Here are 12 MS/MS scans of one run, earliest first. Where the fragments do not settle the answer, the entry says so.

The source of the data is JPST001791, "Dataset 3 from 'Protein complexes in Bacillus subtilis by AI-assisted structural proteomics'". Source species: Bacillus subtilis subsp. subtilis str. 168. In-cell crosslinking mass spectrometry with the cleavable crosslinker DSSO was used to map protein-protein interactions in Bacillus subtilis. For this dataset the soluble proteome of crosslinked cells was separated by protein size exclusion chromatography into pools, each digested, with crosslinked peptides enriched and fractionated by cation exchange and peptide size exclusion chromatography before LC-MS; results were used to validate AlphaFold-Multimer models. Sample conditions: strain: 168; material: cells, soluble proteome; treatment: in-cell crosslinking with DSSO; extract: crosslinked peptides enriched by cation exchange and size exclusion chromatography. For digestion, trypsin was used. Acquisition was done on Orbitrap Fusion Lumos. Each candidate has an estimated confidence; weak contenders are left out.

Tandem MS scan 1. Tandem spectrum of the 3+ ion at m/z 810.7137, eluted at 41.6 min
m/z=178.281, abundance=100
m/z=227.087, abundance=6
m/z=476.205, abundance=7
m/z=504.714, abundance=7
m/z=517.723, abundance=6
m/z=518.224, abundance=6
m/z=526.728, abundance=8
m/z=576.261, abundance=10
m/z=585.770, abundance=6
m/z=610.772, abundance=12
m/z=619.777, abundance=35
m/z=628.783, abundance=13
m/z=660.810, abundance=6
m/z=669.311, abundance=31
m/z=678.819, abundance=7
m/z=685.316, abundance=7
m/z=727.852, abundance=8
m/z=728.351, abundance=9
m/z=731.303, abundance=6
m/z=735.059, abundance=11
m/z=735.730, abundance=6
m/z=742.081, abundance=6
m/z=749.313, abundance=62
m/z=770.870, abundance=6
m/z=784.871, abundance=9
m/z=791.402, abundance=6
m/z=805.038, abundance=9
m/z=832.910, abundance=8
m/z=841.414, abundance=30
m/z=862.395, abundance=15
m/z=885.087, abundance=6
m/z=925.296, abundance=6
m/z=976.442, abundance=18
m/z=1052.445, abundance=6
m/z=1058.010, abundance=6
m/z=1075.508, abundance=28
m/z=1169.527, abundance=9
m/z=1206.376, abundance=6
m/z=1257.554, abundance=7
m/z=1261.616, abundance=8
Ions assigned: 749.313 y6 | 862.395 y7 | 976.442 y8 | 1075.508 y9 | 1261.616 y11 | 1169.527 b11 | 628.783 b12 2+ | 727.852 b14 2+ | 784.871 b15 2+ | 841.414 b16 2+ | 685.316 y6-CH4SO | 731.303 y6-H2O | 476.205 b9-H2O 2+ | 1052.445 b10-H2O | 526.728 b10-H2O 2+ | 576.261 b11-H2O 2+ | 619.777 b12-H2O 2+ | 669.311 b13-H2O 2+ | 805.038 parent-NH3 3+ | 728.351 b14 2+ isotope
Assignment: C[+71.0371]AADHVAETTVSVVNLPNDEM[+15.9949]K
Reliability: 90%

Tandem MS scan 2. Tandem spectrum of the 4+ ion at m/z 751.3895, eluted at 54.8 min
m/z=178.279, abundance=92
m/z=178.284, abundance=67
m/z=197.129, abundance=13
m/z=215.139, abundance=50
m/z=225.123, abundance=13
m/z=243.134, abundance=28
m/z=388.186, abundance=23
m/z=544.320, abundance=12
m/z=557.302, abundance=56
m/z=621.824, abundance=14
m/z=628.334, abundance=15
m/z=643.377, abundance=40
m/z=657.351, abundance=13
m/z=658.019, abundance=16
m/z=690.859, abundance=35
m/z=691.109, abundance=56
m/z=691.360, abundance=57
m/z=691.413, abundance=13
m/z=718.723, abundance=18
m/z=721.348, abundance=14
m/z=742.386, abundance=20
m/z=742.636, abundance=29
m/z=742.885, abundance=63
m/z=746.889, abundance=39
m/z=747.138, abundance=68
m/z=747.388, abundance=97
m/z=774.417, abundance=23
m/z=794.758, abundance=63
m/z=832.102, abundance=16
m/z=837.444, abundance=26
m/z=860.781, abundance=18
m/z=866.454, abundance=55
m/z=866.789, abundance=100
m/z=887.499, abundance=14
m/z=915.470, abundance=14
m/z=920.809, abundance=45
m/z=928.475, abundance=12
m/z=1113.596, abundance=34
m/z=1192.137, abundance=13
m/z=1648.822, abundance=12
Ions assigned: 643.377 y6 | 774.417 y7 | 887.499 y8 | 1113.596 y10 | 557.302 y10 2+ | 621.824 y11 2+ | 742.885 y13 2+ | 928.475 y16 2+ | 794.758 y21 3+ | 837.444 y22 3+ | 866.454 y23 3+ | 920.809 y24 3+ | 690.859 y24 4+ | 243.134 b2 | 225.123 b2-H2O | 388.186 b3-H2O | 215.139 a2 | 746.889 parent-H2O 4+ | 747.138 parent-NH3 4+ | 197.129 internal PV | 691.109 y24 4+ isotope | 691.360 y24 4+ 2nd isotope | 747.388 parent-NH3 4+ isotope | 866.789 y23 3+ isotope
Assignment: ELYSQTQAILNKEEIEPEIMPVKGDK
Reliability: 90%
Molecular formula: C132H216N32O45S; Theoretical neutral mass: 3001.5318 Da; Bonds covered: 11 of 25; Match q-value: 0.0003

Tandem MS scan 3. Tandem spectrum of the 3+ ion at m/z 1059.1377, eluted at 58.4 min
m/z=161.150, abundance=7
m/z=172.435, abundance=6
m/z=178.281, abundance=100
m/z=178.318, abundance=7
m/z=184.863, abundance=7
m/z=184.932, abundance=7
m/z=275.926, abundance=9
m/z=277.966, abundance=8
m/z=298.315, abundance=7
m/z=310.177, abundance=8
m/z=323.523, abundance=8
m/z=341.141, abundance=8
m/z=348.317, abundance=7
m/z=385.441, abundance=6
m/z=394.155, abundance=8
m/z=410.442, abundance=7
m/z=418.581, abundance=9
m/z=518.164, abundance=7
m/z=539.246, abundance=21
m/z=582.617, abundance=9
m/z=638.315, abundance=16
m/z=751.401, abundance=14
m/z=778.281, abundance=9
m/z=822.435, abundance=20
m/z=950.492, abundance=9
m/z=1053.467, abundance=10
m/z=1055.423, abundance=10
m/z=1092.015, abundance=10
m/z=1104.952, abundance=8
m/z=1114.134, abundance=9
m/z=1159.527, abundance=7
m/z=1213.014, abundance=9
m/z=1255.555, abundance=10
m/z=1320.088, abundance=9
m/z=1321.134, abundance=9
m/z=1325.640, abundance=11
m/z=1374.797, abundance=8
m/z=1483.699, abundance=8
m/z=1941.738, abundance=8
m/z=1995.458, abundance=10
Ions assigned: 310.177 y2 | 539.246 y4 | 638.315 y5 | 751.401 y6 | 822.435 y7 | 950.492 y8 | 1325.640 y11 | 1483.699 y13 | 1213.014 b23 2+ | 1055.423 b20-NH3 2+ | 1104.952 b21-NH3 2+ | 1053.467 parent-NH3 3+
Assignment: EYTEHASITDGGNETSASEM(ox)VQALVNDYK
Reliability: 90%
Molecular formula: C132H203N35O54S; Theoretical neutral mass: 3174.3935 Da; Bonds covered: 8 of 28; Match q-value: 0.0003

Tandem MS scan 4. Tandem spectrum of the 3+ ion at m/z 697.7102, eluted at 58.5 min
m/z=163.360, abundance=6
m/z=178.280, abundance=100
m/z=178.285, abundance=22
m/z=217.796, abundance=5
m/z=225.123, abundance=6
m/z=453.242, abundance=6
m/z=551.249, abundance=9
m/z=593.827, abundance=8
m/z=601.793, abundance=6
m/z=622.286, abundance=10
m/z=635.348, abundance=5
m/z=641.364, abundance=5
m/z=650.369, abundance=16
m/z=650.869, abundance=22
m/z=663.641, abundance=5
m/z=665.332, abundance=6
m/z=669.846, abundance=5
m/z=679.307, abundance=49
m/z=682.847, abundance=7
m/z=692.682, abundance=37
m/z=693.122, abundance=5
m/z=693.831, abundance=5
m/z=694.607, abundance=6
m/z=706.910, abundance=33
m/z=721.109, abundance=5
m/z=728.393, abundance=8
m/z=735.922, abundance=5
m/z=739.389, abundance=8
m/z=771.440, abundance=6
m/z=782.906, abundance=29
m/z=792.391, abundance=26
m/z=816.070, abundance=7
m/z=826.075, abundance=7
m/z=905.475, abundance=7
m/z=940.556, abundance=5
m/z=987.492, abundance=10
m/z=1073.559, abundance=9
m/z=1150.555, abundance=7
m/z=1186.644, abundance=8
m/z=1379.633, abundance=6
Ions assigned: 551.249 y4 | 622.286 y5 | 679.307 y6 | 792.391 y7 | 905.475 y8 | 453.242 y8 2+ | 1073.559 b11 | 1186.644 b12 | 593.827 b12 2+ | 650.369 b13 2+ | 706.910 b14 2+ | 728.393 y7-CH4SO | 641.364 b13-H2O 2+ | 650.869 b13 2+ isotope
Assignment: VKVPGETGYAALLLGAEQM(ox)K
Reliability: 90%
Molecular formula: C93H155N23O29S; Theoretical neutral mass: 2090.1082 Da; Bonds covered: 6 of 19; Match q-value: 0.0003

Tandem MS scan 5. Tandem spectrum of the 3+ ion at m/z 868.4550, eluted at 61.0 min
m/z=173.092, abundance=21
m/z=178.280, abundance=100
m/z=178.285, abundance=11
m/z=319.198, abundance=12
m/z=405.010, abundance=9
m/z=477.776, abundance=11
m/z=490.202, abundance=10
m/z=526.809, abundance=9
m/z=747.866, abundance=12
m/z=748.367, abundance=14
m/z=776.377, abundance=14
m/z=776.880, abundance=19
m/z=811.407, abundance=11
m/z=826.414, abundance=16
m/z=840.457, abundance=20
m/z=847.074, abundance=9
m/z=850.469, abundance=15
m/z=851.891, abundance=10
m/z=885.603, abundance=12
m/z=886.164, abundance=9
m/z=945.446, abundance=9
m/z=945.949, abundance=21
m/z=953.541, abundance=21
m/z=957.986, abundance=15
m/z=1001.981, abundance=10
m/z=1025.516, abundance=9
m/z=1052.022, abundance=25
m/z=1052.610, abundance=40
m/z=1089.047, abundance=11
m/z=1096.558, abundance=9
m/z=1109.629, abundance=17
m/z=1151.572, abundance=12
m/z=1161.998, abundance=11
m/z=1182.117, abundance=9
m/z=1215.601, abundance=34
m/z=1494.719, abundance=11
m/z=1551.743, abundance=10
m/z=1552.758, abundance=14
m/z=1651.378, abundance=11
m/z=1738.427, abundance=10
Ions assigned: 319.198 y3 | 850.469 y8 | 1494.719 y15 | 747.866 y15 2+ | 1551.743 y16 | 776.377 y16 2+ | 1096.558 y22 2+ | 840.457 b8 | 953.541 b9 | 1052.610 b10 | 526.809 b10 2+ | 1109.629 b11 | 748.367 y15 2+ isotope | 776.880 y16 2+ isotope | 1552.758 y16 isotope
Assignment: RLAAEEGILVGPSSGAAC[+71.0371]FAAIETAK
Reliability: 90%

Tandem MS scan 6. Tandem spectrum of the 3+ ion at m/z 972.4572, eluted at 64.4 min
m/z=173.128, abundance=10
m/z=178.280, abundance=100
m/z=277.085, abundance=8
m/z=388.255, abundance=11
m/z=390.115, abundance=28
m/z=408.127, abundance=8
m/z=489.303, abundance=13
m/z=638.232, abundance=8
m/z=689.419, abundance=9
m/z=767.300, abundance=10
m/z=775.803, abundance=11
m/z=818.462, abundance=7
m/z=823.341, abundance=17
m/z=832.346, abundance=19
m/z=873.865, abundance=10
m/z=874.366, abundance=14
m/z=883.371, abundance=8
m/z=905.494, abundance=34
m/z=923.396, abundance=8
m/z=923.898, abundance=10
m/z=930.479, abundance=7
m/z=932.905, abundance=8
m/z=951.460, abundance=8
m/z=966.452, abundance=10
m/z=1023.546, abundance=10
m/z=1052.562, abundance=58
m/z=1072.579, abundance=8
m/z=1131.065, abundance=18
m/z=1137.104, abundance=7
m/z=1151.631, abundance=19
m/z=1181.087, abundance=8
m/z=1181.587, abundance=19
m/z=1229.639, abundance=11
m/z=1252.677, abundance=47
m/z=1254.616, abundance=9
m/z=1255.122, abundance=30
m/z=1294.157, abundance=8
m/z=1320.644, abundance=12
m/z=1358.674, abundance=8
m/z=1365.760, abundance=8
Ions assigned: 388.255 y4 | 489.303 y5 | 689.419 y7 | 818.462 y8 | 905.494 y9 | 1052.562 y10 | 1151.631 y11 | 1252.677 y12 | 1365.760 y13 | 930.479 y17 2+ | 1181.087 y22 2+ | 1254.616 y23 2+ | 277.085 b2 | 408.127 b3 | 775.803 b13 2+ | 832.346 b14 2+ | 390.115 b3-H2O | 638.232 b5-H2O | 823.341 b14-H2O 2+ | 873.865 b15-H2O 2+ | 923.396 b16-H2O 2+ | 923.898 b16-NH3 2+ | 966.452 parent-H2O 3+ | 874.366 b15-H2O 2+ isotope | 1181.587 y22 2+ isotope
Assignment: EM(ox)MFTSNQAHDQNITVFSESLTGAIK
Reliability: 80%
Not ruled out: EMM(ox)FTSNQAHDQNITVFSESLTGAIK (20%)

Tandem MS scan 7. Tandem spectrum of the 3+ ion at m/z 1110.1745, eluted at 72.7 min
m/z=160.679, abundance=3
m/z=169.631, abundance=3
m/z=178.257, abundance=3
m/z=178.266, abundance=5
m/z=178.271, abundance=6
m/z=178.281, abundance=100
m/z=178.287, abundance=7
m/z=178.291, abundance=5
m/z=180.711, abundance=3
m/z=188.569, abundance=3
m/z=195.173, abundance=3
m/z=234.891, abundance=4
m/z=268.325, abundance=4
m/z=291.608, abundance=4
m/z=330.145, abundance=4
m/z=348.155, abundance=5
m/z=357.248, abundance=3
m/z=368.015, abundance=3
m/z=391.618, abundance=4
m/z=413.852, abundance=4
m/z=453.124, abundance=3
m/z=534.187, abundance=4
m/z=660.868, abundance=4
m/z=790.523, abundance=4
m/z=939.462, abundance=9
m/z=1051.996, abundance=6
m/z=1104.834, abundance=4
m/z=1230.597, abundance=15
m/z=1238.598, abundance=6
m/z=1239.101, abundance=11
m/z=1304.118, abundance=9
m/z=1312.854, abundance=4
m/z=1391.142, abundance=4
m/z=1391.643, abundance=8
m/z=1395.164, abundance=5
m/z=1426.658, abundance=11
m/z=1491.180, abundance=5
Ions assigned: 939.462 y10 | 1238.598 y23 2+ | 1304.118 y24 2+ | 1391.142 y25 2+ | 1426.658 y26 2+ | 1491.180 y27 2+ | 348.155 b3 | 330.145 b3-H2O | 1239.101 y23 2+ isotope | 1391.643 y25 2+ isotope
Assignment: EAFEAC[+71.0371]MPIFSLM[+15.9949]GENIQYQGPAGSGQHTK
Reliability: 55%
Not ruled out: EAFEAC[+71.0371]M[+15.9949]PIFSLMGENIQYQGPAGSGQHTK (5%)

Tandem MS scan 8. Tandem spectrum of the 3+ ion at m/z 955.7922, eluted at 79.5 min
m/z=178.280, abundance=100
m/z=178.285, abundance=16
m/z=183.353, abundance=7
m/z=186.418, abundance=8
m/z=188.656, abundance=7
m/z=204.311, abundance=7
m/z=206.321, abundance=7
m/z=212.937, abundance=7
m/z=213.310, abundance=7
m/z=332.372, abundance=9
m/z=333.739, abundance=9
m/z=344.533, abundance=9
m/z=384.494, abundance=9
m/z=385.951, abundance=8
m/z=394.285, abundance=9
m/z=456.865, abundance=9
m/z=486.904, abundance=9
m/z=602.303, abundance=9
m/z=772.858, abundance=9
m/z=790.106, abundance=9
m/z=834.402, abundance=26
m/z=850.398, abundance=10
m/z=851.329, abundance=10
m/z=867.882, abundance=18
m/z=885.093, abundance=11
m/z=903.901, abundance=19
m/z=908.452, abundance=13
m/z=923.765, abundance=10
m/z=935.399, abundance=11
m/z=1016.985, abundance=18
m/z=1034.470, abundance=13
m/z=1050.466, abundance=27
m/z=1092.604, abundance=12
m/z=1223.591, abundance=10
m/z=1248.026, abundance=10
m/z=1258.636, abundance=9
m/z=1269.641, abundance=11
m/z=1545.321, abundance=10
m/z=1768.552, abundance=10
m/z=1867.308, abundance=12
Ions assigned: 834.402 y8 | 908.452 y19 2+ | 1050.466 b9 | 867.882 b17 2+
Assignment: RGEFM(ox)NEAVPAGEGAMAAILGMDAEALK
Reliability: 30%
Not ruled out: RGEFMNEAVPAGEGAM(ox)AAILGMDAEALK (30%)

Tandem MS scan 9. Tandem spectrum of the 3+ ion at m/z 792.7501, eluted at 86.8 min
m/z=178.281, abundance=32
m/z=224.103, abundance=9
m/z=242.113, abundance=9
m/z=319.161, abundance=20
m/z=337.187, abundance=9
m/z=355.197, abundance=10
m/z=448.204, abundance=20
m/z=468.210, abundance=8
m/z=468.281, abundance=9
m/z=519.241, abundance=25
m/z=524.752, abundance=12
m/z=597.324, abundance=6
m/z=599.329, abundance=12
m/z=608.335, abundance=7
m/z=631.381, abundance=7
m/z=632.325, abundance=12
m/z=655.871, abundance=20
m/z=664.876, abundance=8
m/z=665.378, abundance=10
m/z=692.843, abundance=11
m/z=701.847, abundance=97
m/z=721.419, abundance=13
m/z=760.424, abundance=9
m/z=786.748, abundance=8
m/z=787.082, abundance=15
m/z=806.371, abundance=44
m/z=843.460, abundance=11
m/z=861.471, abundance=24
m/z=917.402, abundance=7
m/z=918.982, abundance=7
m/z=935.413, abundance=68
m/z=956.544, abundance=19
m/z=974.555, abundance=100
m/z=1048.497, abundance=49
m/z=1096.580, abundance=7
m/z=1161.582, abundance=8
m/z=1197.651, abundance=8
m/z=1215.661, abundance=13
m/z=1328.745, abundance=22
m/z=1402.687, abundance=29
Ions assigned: 319.161 y3 | 448.204 y4 | 519.241 y5 | 632.325 y6 | 806.371 y7 | 935.413 y8 | 468.210 y8 2+ | 1048.497 y9 | 524.752 y9 2+ | 1161.582 y10 | 1402.687 y13 | 701.847 y13 2+ | 631.381 b5 | 760.424 b6 | 861.471 b7 | 974.555 b8 | 1215.661 b11 | 608.335 b11 2+ | 1328.745 b12 | 664.876 b12 2+ | 721.419 b13 2+ | 917.402 y8-H2O | 692.843 y13-H2O 2+ | 843.460 b7-H2O | 956.544 b8-H2O | 1197.651 b11-H2O | 599.329 b11-H2O 2+ | 655.871 b12-H2O 2+ | 786.748 parent-H2O 3+ | 787.082 parent-NH3 3+ | 224.103 internal PGS-H2O | 242.113 internal PGS | 355.197 internal IPGS | 468.281 internal PGSLI | 597.324 internal PGSLIE | 665.378 b12 2+ isotope
Assignment: KLFELETIPGSLIEC[+71.0371]IAEGDK
Reliability: 90%

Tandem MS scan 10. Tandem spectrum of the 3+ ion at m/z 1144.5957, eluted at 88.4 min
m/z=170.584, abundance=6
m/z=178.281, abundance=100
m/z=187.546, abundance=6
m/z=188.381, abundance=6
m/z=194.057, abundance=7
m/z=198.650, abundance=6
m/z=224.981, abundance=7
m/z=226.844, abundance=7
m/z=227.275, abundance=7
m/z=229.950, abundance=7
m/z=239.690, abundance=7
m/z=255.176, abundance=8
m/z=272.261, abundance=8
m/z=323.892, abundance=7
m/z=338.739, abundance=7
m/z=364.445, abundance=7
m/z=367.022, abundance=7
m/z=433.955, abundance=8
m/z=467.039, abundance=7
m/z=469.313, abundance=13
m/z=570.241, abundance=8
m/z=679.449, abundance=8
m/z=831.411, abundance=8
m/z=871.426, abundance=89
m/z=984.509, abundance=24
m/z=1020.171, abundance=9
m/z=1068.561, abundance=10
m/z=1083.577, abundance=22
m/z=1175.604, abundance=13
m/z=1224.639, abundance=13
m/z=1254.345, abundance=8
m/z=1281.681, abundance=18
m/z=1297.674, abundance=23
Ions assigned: 871.426 y8 | 984.509 y9 | 1083.577 y10 | 1297.674 y12 | 469.313 b4 | 679.449 b6 | 1224.639 b22 2+ | 570.241 internal PDEID
Assignment: KLNIPIIGIVDTNC[+71.0371]DPDEIDVVIPANDDAIR
Reliability: 60%

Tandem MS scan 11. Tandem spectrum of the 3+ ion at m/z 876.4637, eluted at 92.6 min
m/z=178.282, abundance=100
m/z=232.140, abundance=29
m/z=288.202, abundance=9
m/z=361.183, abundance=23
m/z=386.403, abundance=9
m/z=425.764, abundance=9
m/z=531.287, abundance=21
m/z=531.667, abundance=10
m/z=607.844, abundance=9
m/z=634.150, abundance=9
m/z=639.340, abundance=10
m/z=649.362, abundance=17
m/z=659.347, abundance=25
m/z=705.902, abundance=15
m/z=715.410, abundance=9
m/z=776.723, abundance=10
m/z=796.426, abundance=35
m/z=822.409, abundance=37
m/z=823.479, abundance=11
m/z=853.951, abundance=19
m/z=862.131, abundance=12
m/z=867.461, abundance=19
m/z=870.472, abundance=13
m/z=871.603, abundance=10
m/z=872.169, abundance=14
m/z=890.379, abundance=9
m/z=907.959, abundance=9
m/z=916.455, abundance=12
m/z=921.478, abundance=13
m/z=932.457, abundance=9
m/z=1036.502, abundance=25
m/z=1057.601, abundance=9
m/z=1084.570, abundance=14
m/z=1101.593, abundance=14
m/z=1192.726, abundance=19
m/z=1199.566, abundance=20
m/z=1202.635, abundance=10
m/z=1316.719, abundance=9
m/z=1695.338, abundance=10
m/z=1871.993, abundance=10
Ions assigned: 232.140 y2 | 361.183 y3 | 531.287 y5 | 659.347 y6 | 822.409 y7 | 921.478 y8 | 1036.502 y9 | 1199.566 y10 | 1101.593 b11 | 607.844 b12 2+ | 853.951 b16 2+ | 1084.570 b20 2+ | 649.362 b13-H2O 2+ | 705.902 b14-H2O 2+
Assignment: GGFTLTKPLADITLYDVYQAVEGR
Reliability: 90%
Molecular formula: C120H187N29O37; Theoretical neutral mass: 2626.3643 Da; Bonds covered: 11 of 23; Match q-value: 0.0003

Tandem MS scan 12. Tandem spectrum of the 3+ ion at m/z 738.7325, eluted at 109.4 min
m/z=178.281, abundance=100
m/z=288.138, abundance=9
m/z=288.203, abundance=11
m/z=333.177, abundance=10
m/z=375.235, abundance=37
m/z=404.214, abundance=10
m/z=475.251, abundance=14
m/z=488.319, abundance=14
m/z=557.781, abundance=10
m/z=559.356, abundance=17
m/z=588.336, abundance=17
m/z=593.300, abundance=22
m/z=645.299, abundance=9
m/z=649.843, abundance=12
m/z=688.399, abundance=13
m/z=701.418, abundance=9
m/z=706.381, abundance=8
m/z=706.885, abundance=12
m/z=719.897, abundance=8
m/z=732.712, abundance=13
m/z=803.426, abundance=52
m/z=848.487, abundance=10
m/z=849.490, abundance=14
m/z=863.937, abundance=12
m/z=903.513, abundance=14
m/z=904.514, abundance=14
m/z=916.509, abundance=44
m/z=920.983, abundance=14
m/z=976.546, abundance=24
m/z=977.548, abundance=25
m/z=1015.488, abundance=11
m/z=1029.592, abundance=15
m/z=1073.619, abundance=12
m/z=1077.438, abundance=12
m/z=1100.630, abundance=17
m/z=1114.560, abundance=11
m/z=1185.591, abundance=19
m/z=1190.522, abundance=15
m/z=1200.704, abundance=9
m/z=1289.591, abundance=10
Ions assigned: 288.203 y2 | 375.235 y3 | 488.319 y4 | 559.356 y5 | 688.399 y6 | 803.426 y7 | 916.509 y8 | 1029.592 y9 | 1100.630 y10 | 1015.488 b11 | 1114.560 b12 | 1185.591 b13
Assignment: AALDAGASC[+71.0371]LAVAILDEAISLR
Reliability: 90%